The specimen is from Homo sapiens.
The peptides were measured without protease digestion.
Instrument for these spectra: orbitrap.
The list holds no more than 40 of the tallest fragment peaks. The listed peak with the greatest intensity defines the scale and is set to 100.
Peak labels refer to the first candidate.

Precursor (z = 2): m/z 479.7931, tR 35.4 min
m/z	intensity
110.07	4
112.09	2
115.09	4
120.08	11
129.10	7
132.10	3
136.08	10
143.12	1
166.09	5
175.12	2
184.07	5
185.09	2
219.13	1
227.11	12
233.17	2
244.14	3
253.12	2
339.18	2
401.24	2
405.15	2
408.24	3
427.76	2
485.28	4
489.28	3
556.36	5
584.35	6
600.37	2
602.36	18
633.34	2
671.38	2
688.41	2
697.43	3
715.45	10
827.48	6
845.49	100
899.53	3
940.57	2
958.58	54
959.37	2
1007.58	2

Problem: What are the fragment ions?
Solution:
112.09,imm(R-17)
132.10,y1
227.11,b2-17
244.14,b2
427.76,y8-17^2+
485.28,b5
556.36,a6
584.35,b6
602.36,y6
671.38,b7
715.45,y7
827.48,b8
958.58,parent

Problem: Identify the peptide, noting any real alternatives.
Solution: SRLGAVSRL
Conf.: 98%